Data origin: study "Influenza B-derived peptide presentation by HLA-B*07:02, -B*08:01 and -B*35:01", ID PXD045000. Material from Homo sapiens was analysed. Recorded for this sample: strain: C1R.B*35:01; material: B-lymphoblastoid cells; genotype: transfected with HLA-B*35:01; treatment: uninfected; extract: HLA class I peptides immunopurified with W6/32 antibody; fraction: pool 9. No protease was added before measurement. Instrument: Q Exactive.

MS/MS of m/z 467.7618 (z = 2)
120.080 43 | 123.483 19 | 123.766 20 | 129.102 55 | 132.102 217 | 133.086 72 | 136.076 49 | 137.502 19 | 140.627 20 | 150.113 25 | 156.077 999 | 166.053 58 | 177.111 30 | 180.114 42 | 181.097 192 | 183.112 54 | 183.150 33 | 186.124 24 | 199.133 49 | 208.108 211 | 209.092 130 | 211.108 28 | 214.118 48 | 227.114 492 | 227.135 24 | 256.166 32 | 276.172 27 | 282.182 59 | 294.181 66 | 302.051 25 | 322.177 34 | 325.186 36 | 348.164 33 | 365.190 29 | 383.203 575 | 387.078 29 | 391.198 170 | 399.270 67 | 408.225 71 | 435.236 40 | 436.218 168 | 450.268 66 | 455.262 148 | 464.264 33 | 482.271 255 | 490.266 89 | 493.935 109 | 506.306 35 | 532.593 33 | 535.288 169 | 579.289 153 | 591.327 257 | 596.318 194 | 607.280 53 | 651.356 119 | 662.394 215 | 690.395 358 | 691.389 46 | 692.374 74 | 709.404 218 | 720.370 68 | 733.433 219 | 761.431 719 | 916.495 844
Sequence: QPLNVGVAH (confidence 0.99)
Mods: none
Calculated monoisotopic mass: 933.5032 Da
Matched intensity: 58%
Cleavages seen: 6 of 8
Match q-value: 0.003
Neutral mass: 933.509 Da
What each peak is:
120.080 43 "unassigned" | 123.483 19 "unassigned" | 123.766 20 "unassigned" | 129.102 55 "unassigned" | 132.102 217 "unassigned" | 133.086 72 "unassigned" | 136.076 49 "unassigned" | 137.502 19 "unassigned" | 140.627 20 "unassigned" | 150.113 25 "unassigned" | 156.077 999 "y1" | 166.053 58 "unassigned" | 177.111 30 "unassigned" | 180.114 42 "unassigned" | 181.097 192 "unassigned" | 183.112 54 "unassigned" | 183.150 33 "unassigned" | 186.124 24 "NV-CO internal" | 199.133 49 "unassigned" | 208.108 211 "b2-H2O" | 209.092 130 "b2-NH3" | 211.108 28 "unassigned" | 214.118 48 "NV internal" | 227.114 492 "y2" | 227.135 24 "unassigned" | 256.166 32 "VGV internal" | 276.172 27 "unassigned" | 282.182 59 "unassigned" | 294.181 66 "unassigned" | 302.051 25 "unassigned" | 322.177 34 "b3-NH3" | 325.186 36 "PLN internal" | 348.164 33 "unassigned" | 365.190 29 "unassigned" | 383.203 575 "y4" | 387.078 29 "unassigned" | 391.198 170 "unassigned" | 399.270 67 "unassigned" | 408.225 71 "unassigned" | 435.236 40 "b4-H2O" | 436.218 168 "b4-NH3" | 450.268 66 "unassigned" | 455.262 148 "unassigned" | 464.264 33 "unassigned" | 482.271 255 "y5" | 490.266 89 "unassigned" | 493.935 109 "unassigned" | 506.306 35 "unassigned" | 532.593 33 "unassigned" | 535.288 169 "b5-NH3" | 579.289 153 "y6-NH3" | 591.327 257 "b6-H2O" | 596.318 194 "y6" | 607.280 53 "unassigned" | 651.356 119 "unassigned" | 662.394 215 "unassigned" | 690.395 358 "b7-H2O" | 691.389 46 "unassigned" | 692.374 74 "y7-NH3" | 709.404 218 "y7" | 720.370 68 "unassigned" | 733.433 219 "unassigned" | 761.431 719 "b8-H2O" | 916.495 844 "unassigned"